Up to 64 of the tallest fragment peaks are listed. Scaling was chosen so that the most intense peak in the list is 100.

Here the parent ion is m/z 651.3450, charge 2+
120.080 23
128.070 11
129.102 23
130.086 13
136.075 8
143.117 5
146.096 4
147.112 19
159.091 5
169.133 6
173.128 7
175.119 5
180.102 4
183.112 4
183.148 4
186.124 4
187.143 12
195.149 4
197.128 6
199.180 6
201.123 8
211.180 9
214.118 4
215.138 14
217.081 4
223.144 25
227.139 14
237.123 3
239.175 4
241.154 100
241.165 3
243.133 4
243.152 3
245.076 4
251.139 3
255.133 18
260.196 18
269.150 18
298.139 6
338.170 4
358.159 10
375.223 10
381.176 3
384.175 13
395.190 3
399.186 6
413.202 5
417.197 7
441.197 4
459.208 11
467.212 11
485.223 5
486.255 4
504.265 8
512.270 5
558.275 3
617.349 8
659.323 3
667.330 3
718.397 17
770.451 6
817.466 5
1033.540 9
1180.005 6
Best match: (+26)-ELDTVTLEDIK (prob. 85%) or something unlisted (prob. 15%)
Theoretical neutral mass: 1300.6762 Da; Mass error: -0.6 ppm; Intensity explained: 65%; Bond coverage: 9 of 10; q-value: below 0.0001
Annotation:
120.080 23 ?
128.070 11 a1
129.102 23 y1-H2O
130.086 13 y1-NH3
136.075 8 ?
143.117 5 ?
146.096 4 ?
147.112 19 y1
159.091 5 ?
169.133 6 ?
173.128 7 int(TV-CO)
175.119 5 ?
180.102 4 ?
183.112 4 int(TV-H2O)
183.148 4 ?
186.124 4 ?
187.143 12 int(TL-CO)
195.149 4 ?
197.128 6 int(TL-H2O)
199.180 6 ?
201.123 8 int(TV)
211.180 9 ?
214.118 4 ?
215.138 14 int(TL)
217.081 4 int(DT)
223.144 25 ?
227.139 14 ?
237.123 3 ?
239.175 4 ?
241.154 100 a2
241.165 3 ?
243.133 4 int(LE)
243.152 3 ?
245.076 4 int(ED)
251.139 3 b2-H2O
255.133 18 ?
260.196 18 y2
269.150 18 b2
298.139 6 ?
338.170 4 ?
358.159 10 int(LED)
375.223 10 y3
381.176 3 ?
384.175 13 b3
395.190 3 ?
399.186 6 ?
413.202 5 ?
417.197 7 int(DTVT)
441.197 4 ?
459.208 11 int(TLED)
467.212 11 b4-H2O
485.223 5 b4
486.255 4 y4-H2O
504.265 8 y4
512.270 5 ?
558.275 3 ?
617.349 8 y5
659.323 3 ?
667.330 3 b6-H2O
718.397 17 y6
770.451 6 ?
817.466 5 y7
1033.540 9 y9
1180.005 6 ?

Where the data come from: Species sampled: Homo sapiens. The protease used was trypsin. Setup: Q Exactive HF, HCD.